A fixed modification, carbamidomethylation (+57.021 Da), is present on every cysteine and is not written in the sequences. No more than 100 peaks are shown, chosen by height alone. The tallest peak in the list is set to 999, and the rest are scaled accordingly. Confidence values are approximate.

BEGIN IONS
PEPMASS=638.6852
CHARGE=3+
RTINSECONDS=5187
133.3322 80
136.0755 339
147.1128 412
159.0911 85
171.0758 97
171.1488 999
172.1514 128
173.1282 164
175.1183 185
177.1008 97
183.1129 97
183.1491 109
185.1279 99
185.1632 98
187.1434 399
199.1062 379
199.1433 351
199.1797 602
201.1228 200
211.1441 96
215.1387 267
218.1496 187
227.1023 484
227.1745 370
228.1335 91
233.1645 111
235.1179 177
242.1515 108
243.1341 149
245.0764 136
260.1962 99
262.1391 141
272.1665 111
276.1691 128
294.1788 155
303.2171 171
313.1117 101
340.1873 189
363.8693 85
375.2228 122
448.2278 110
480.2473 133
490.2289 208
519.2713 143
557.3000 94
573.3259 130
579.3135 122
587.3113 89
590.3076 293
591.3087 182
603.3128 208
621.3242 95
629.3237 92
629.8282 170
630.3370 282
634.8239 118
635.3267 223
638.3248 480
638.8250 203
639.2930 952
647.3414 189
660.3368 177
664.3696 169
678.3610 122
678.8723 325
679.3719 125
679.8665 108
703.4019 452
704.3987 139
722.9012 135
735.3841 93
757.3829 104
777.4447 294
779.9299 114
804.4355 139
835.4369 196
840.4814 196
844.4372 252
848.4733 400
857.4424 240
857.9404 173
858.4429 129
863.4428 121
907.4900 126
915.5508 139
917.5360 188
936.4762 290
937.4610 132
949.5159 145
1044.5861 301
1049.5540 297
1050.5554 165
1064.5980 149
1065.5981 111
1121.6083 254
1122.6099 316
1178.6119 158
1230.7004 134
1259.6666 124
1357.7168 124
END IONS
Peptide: ILENSEALELVKEAIDK - almost certain
Mods: none
Calculated monoisotopic mass: 1913.0357 Da
Share of listed intensity explained: 18%
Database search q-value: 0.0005
Source protein: Gamma-enolase (ENO2, P09104)
Location: 217-233
Species: Homo sapiens
Neutral mass: 1913.034 Da
Cleavage: one end was not made by the enzyme
Residues whose order the peaks leave open: E6-A7, L10-V11, K12-A14
Labelled peaks:
| m/z | ion |
|---|---|
| 147.1128 | y1 |
| 199.1797 | a2 |
| 227.1745 | b2 |
| 262.1391 | y2 |
| 375.2228 | y3 |
| 557.3000 | b5 |
| 703.4019 | y6 |
| 704.3987 | y6 13C |
| 722.9012 | y13++ |
| 757.3829 | b7 |
| 779.9299 | y14++ |
| 835.4369 | y15-H2O++ |
| 844.4372 | y15++ |
| 915.5508 | y8 |
| 1044.5861 | y9 |

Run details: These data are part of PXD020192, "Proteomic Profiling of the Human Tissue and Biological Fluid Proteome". Organism(s): Homo sapiens. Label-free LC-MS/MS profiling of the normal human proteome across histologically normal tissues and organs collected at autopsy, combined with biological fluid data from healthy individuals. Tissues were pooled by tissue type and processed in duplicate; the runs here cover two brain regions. Sample conditions: material: frontal cortex; clinical group: normal. The proteins had been digested by trypsin. The instrument was Q Exactive HF, and the fragmentation method was HCD.